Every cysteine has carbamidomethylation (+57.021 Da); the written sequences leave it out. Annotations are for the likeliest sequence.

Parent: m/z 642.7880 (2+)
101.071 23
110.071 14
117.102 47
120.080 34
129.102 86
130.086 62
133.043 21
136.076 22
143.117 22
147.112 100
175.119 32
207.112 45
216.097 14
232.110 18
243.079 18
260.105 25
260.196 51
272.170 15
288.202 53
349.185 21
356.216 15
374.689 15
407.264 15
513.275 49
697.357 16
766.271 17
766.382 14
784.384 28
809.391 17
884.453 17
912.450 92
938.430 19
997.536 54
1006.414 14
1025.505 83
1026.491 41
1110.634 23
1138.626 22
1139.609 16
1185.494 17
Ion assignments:
imm. Q: 101.07
imm. F: 120.08
y1-H2O: 129.10
y1-NH3: 130.09
imm. C(cam): 133.04
y1: 147.11
a2: 232.11
b2: 260.11
y2: 260.20
y3: 407.26
y6: 809.39
y7: 938.43
y9: 1185.49
Peptide matches:
#1 VCSECQNFIK (prob. 0.99)
PTMs: only the fixed ones
Molecular formula: C53H85N15O18S2
Precursor mass error: -1.9 ppm
Share of listed intensity explained: 37%
Protein match: Methyltransferase FkbM domain-containing protein (MEDL_57138, A0A8S3URS7)
Position in protein: 75-84
Protein's organism: Mytilus edulis
Observed mass: 1283.561 Da

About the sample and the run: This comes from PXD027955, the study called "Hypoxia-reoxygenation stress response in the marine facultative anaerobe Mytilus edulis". Taxon: Mytilus edulis. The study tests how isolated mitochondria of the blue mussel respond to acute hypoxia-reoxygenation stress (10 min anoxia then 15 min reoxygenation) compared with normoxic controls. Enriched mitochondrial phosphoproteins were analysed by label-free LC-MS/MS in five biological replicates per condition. The sample: material: digestive gland mitochondria; extract: phosphoprotein enrichment; treatment: normoxic control. The proteins underwent trypsin digestion. The instrument used was Q Exactive.